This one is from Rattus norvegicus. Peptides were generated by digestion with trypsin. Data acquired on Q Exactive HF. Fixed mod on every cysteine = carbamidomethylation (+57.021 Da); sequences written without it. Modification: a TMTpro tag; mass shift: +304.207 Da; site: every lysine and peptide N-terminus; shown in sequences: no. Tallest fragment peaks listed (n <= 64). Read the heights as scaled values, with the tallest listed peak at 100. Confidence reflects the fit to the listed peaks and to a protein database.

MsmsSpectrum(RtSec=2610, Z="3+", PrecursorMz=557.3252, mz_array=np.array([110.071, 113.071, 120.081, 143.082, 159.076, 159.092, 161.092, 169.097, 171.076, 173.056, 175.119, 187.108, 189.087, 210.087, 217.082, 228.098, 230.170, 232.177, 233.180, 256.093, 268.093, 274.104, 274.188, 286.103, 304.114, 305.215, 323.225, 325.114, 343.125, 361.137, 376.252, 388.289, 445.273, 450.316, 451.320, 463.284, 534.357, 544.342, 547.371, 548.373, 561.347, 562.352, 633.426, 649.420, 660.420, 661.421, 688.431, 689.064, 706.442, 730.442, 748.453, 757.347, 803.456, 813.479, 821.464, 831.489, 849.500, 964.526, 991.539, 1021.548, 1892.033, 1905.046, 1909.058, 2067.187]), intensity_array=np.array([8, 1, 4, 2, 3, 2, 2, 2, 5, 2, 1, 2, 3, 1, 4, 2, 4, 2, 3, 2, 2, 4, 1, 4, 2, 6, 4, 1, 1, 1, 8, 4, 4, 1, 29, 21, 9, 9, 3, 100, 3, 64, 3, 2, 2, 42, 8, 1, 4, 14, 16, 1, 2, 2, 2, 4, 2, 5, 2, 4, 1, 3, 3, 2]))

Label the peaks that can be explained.
159.076 = internal GT; 161.092 = internal ST-CO; 169.097 = internal SV-H2O; 171.076 = internal ST-H2O; 173.056 = internal DG; 187.108 = internal SV; 189.087 = internal ST; 217.082 = internal TD; 256.093 = internal TDG-H2O; 274.104 = internal TDG; 286.103 = internal STD-H2O; 304.114 = internal STD; 305.215 = intact tag; 361.137 = internal STDG; 376.252 = b1; 445.273 = b2-H2O; 451.320 = y1; 463.284 = b2; 534.357 = a3; 544.342 = b3-H2O; 548.373 = y2; 562.352 = b3; 633.426 = a4; 649.420 = y3; 661.421 = b4; 688.431 = y4-H2O; 706.442 = y4; 730.442 = b5-H2O; 748.453 = b5; 803.456 = y5-H2O; 821.464 = y5; 831.489 = b6-H2O; 849.500 = b6; 964.526 = b7; 991.539 = y7-H2O; 1021.548 = b8

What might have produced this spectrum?
ASVVSTDGTPK (confidence 0.99)

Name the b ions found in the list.
b1, b2, b3, b4, b5, b6, b7 and b8.

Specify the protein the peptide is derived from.
Signal-induced proliferation-associated 1-like protein 1 (Sipa1l1, O35412), residues 18 to 28 (shared; other genes: 1).